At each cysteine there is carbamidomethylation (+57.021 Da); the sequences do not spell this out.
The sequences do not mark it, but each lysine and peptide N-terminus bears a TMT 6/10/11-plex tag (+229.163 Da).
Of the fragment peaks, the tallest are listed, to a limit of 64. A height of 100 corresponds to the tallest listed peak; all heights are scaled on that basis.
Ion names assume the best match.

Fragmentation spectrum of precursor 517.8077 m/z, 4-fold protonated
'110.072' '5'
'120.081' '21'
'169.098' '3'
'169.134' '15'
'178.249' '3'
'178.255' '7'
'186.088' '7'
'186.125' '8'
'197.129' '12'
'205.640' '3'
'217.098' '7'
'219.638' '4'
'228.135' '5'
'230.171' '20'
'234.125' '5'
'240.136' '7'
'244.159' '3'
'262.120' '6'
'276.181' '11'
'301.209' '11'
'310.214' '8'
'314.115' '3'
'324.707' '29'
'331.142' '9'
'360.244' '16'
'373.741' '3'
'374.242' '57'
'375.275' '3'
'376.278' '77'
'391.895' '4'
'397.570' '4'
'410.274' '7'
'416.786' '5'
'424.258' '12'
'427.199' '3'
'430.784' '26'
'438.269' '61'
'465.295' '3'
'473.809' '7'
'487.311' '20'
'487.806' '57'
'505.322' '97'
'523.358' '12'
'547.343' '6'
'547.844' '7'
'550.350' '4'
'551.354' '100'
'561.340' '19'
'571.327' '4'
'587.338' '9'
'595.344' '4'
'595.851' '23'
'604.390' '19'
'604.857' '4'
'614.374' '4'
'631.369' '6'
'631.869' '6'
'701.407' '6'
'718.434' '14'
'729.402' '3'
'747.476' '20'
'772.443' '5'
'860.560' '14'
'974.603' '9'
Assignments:
m/z 376.278: y1
m/z 505.322: y2
m/z 604.390: y3
m/z 718.434: y4
m/z 301.209: b1
m/z 438.269: b2
m/z 219.638: b2^2
m/z 551.354: b3
m/z 276.181: b3^2
m/z 324.707: b4^2
m/z 747.476: b5
m/z 374.242: b5^2
m/z 860.560: b6
m/z 430.784: b6^2
m/z 974.603: b7
m/z 487.806: b7^2
m/z 561.340: b8^2
m/z 604.857: b9^2
m/z 487.311: y2-H2O
m/z 244.159: y2-H2O^2
m/z 701.407: y4-NH3
m/z 772.443: y5-NH3
m/z 595.851: b9-H2O^2
m/z 631.369: b10-H2O^2
m/z 410.274: a2
m/z 523.358: a3
m/z 169.134: internal PV-CO
m/z 186.088: internal AN
m/z 197.129: internal PV
m/z 228.135: internal LN
m/z 234.125: internal NF-CO
m/z 262.120: internal NF
m/z 310.214: internal IPV
m/z 424.258: internal PVLN
m/z 571.327: internal PVLNF
m/z 110.072: imm H
m/z 120.081: imm F
m/z 230.171: cleaved tag
m/z 631.869: b10-H2O^2+i
Top hit: AHIPVLNFSAANVEK [firm, 99%]
Calculated monoisotopic mass: 2067.1883 Da; Precursor mass error: +6.5 ppm; Intensity explained: 86%; Bond coverage: 13 of 14; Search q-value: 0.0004; Protein's organism: Desulfitobacterium hafniense; Precursor neutral mass: 2067.202 Da

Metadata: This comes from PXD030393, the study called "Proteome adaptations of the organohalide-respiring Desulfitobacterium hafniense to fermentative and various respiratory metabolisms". Taxonomy: Desulfitobacterium hafniense DCB-2. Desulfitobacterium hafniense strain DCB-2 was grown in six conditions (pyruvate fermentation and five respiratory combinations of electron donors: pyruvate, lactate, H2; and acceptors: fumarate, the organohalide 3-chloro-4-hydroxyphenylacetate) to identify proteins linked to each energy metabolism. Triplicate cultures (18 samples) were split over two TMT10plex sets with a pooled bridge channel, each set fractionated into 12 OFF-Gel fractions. Sample details: strain: DCB-2; material: cells; extract: OFF-Gel peptide fraction; fraction: 09. Protease for the digest: trypsin. Fragmentation: HCD; instrument: Orbitrap Fusion Lumos.